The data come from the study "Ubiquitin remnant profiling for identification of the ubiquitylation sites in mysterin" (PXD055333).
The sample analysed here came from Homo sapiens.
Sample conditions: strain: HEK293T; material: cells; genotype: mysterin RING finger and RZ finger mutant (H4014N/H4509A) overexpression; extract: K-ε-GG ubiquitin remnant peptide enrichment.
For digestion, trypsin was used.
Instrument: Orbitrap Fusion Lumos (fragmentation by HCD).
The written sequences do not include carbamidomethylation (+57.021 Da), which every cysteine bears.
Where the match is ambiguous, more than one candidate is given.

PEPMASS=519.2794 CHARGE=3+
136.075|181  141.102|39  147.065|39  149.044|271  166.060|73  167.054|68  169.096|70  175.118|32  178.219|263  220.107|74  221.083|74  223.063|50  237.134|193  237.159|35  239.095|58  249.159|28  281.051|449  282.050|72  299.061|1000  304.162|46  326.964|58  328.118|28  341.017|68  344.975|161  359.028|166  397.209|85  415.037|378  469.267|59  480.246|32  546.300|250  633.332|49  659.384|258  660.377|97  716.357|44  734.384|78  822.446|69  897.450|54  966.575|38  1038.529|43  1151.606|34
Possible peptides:
- VHPALDTYIK[GG]ER (99%)
PTMs: a diglycine remnant of ubiquitin on K10 | Monoisotopic mass: 1554.8154 Da | Explained intensity: 27% | Observed mass: 1554.816 Da | Stretches of unproven order: V1-H2, P3-A4
Peaks accounted for:
ion	m/z
y1	175.118
y2	304.162
y3	546.300
y4	659.384
y5	822.446
y7	1038.529
y8	1151.606
b2	237.134
b6	633.332
b7	734.384
b8	897.450
internal PALD	397.209
immonium Y	136.075